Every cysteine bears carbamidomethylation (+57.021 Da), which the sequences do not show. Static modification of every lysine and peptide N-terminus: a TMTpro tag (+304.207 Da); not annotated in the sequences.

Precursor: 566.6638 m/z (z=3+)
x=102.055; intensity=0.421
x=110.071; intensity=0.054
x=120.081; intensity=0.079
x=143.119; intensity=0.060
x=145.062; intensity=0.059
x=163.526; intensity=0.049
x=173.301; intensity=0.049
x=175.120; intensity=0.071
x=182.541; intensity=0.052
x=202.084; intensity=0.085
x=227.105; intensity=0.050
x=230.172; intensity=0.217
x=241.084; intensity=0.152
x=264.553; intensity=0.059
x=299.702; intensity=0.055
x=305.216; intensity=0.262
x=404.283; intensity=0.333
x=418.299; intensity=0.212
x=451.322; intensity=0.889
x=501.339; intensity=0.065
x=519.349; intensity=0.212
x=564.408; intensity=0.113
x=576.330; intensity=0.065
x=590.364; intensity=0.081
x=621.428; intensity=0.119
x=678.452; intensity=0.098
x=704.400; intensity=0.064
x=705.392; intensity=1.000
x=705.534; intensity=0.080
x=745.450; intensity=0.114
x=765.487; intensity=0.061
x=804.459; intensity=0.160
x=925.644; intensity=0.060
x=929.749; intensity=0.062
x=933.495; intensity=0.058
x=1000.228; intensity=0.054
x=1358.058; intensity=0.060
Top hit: VWDVESGGLK
Probability correct: 0.99
Alternatives: none close
Modified residues: only the fixed ones
Precursor error: +3.0 ppm
Intensity explained: 65%
Bond coverage: 9 of 9
From protein: Ribosome biogenesis protein WDR12 (Wdr12, Q9JJA4)
Protein positions: 282-291
Protein's organism: Mus musculus
Measured neutral mass: 1696.970 Da
Residues whose order the peaks leave open: none
Interpreted peaks:
x=102.055; intensity=0.421; ann=immonium E
x=110.071; intensity=0.054; ann=none
x=120.081; intensity=0.079; ann=none
x=143.119; intensity=0.060; ann=none
x=145.062; intensity=0.059; ann=internal SG
x=163.526; intensity=0.049; ann=none
x=173.301; intensity=0.049; ann=none
x=175.120; intensity=0.071; ann=none
x=182.541; intensity=0.052; ann=none
x=202.084; intensity=0.085; ann=internal SGG
x=227.105; intensity=0.050; ann=none
x=230.172; intensity=0.217; ann=none
x=241.084; intensity=0.152; ann=none
x=264.553; intensity=0.059; ann=none
x=299.702; intensity=0.055; ann=none
x=305.216; intensity=0.262; ann=cleaved tag
x=404.283; intensity=0.333; ann=b(1)
x=418.299; intensity=0.212; ann=none
x=451.322; intensity=0.889; ann=y(1)
x=501.339; intensity=0.065; ann=none
x=519.349; intensity=0.212; ann=none
x=564.408; intensity=0.113; ann=y(2)
x=576.330; intensity=0.065; ann=none
x=590.364; intensity=0.081; ann=b(2)
x=621.428; intensity=0.119; ann=y(3)
x=678.452; intensity=0.098; ann=y(4)
x=704.400; intensity=0.064; ann=none
x=705.392; intensity=1.000; ann=b(3)
x=705.534; intensity=0.080; ann=none
x=745.450; intensity=0.114; ann=none
x=765.487; intensity=0.061; ann=y(5)
x=804.459; intensity=0.160; ann=b(4)
x=925.644; intensity=0.060; ann=none
x=929.749; intensity=0.062; ann=none
x=933.495; intensity=0.058; ann=b(5)
x=1000.228; intensity=0.054; ann=none
x=1358.058; intensity=0.060; ann=none

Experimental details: This sample is of Mus musculus origin. Recorded for this sample: material: medial prefrontal cortex. Digestion: trypsin. Mass spectrometer used: Orbitrap Fusion Lumos.